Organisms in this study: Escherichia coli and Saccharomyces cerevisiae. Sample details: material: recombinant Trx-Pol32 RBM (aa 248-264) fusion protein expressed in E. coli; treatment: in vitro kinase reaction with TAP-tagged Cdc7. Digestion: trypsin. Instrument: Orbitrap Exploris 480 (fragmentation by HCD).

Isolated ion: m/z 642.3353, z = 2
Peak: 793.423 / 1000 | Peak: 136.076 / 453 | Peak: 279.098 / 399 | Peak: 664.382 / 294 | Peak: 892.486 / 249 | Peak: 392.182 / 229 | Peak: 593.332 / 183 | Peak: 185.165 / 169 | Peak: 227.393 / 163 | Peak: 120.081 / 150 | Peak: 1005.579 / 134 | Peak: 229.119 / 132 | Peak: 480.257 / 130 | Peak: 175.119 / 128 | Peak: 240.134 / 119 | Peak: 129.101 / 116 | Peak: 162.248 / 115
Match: YDLVEAITGFR
P(correct): 99%
Other contenders: none in contention
Molecular formula: C59H90N14O18 | Error: +0.2 ppm | Bond coverage: 7 of 10 | Peptide ends: one end was not made by the enzyme
Peak annotations:
imm. F	120.081
imm. Y	136.076
y1	175.119
internal DL	229.119
b2	279.098
b3	392.182
y4	480.257
y5	593.332
y6	664.382
y7	793.423
y8	892.486
y9	1005.579